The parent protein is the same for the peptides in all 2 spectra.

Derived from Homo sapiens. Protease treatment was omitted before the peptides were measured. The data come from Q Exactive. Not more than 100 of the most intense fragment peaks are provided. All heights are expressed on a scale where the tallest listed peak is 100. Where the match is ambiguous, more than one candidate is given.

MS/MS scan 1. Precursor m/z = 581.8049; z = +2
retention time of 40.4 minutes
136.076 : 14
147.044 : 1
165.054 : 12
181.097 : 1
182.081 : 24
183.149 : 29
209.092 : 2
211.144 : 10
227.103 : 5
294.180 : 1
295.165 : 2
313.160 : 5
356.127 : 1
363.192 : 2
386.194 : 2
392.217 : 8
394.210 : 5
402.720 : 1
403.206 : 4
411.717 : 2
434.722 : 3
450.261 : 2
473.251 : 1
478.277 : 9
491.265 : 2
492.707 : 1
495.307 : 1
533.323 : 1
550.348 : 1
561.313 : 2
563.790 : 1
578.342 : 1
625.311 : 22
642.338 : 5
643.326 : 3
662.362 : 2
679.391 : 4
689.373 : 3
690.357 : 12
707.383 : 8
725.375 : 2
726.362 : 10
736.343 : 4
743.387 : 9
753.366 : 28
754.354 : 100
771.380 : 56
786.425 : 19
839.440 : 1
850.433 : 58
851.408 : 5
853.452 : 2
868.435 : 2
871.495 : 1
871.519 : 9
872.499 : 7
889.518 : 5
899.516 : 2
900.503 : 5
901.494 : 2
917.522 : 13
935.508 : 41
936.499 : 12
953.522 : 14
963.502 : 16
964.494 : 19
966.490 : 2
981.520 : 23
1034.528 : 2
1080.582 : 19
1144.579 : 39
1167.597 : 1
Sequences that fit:
- QPRLM(ox)EPIY	firm
Identified fragments: 182.081 (y1 +Y); 295.165 (y2 +I); 392.217 (y3 +P); 1034.528 (y8); 495.307 (b4); 642.338 (b5 +M(ox)); 771.380 (b6 +E); 386.194 (b6^2+); 868.435 (b7 +P); 434.722 (b7^2+); 981.520 (b8 +I); 491.265 (b8^2+); 209.092 (b2-NH3); 478.277 (b4-NH3); 578.342 (b5-CH4SO); 625.311 (b5-NH3); 313.160 (b5-NH3^2+); 707.383 (b6-CH4SO); 753.366 (b6-H2O); 754.354 (b6-NH3); 851.408 (b7-NH3); 917.522 (b8-CH4SO); 963.502 (b8-H2O); 964.494 (b8-NH3); 743.387 (a6); 953.522 (a8); 183.149 (internal PI-CO); 211.144 (internal PI); 227.103 (internal EP); 643.326 (internal PRLM(ox)E); 136.076 (Imm-Y)

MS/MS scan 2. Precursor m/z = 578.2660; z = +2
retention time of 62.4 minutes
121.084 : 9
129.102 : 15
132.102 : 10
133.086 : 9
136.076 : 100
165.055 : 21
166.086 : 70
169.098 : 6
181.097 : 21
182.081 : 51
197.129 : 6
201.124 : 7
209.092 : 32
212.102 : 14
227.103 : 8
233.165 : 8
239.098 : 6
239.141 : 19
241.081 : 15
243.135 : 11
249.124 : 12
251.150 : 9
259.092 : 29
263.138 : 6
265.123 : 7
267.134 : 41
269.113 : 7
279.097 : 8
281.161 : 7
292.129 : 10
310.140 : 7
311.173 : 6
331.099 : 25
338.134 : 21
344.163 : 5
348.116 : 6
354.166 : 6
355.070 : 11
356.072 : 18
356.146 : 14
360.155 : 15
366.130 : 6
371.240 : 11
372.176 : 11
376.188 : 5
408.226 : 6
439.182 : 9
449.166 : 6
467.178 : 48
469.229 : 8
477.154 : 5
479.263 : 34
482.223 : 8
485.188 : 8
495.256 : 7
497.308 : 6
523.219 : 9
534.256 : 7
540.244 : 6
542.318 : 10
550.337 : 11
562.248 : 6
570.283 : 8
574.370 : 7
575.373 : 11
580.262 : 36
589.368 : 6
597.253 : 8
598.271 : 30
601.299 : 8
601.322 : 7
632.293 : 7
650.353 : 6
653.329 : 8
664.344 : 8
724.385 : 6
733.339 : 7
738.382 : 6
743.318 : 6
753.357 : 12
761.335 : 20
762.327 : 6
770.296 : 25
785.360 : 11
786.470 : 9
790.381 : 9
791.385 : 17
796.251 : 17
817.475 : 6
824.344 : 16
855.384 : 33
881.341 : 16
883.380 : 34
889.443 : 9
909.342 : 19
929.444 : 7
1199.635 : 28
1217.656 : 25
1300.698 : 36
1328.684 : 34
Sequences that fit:
- EPEELYQTF	firm
Identified fragments: 166.086 (y1 +F); 267.134 (y2 +T); 227.103 (b2 +EP); 356.146 (b3 +E); 485.188 (b4 +E); 598.271 (b5 +L); 761.335 (b6 +Y); 249.124 (y2-H2O); 540.244 (y4-H2O); 653.329 (y5-H2O); 209.092 (b2-H2O); 338.134 (b3-H2O); 467.178 (b4-H2O); 580.262 (b5-H2O); 743.318 (b6-H2O); 733.339 (a6); 354.166 (internal EEL-H2O); 372.176 (internal EEL); 469.229 (internal PEEL); 534.256 (internal ELYQ); 632.293 (internal PEELY); 136.076 (Imm-Y)

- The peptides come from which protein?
  Elongation factor 2 (EEF2, P13639).

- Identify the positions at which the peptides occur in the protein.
  EPEELYQTF (170-178), QPRLMEPIY (737-745).

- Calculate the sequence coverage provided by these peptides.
  18 of the 858 residues, or 2%.